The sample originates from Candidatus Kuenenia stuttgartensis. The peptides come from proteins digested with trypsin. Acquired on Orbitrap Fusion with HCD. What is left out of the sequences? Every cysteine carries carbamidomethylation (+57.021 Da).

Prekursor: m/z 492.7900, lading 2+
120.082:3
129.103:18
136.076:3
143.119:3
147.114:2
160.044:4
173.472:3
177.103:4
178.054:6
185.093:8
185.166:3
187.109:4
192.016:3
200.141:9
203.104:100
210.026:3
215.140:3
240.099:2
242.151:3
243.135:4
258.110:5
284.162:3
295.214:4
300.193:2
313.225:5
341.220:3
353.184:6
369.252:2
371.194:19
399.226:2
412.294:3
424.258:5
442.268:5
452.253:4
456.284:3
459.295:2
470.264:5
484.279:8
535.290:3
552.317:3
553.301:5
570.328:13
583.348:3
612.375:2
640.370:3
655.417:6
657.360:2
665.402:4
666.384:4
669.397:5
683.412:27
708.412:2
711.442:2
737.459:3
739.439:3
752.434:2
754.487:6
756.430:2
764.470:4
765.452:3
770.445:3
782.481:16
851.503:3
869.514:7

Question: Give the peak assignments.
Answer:
203.104	y2 +SP
200.141	b2 +AK
313.225	b3 +I
442.268	b4 +E
570.328	b5 +Q
683.412	b6 +L
782.481	b7 +V
869.514	b8 +S
185.093	y2-H2O
284.162	y3-H2O
295.214	b3-H2O
424.258	b4-H2O
552.317	b5-H2O
553.301	b5-NH3
665.402	b6-H2O
666.384	b6-NH3
764.470	b7-H2O
765.452	b7-NH3
851.503	b8-H2O
655.417	a6
754.487	a7
484.279	precursor-NH3 2+
187.109	internal-VS
215.140	internal-IE-CO
240.099	internal-EQ-H2O
242.151	internal-QL
243.135	internal-IE
258.110	internal-EQ
300.193	internal-LVS
341.220	internal-QLV
353.184	internal-IEQ-H2O
371.194	internal-IEQ
470.264	internal-EQLV

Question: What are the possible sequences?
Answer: AKIEQLVSP (near certain, 98%)

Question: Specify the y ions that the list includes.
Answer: y2.

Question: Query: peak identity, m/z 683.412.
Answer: The annotation at m/z 683.412 is b6, which stands for the first 6 residues (AKIEQL), charge 1+.

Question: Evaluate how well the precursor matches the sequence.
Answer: Taking 492.7898 as the calculated m/z, the error equals +0.3 ppm.

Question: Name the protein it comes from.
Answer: Chaperone protein DnaK (hsp70, Q1Q6N6, Kuenenia stuttgartiensis), residues 279 to 287.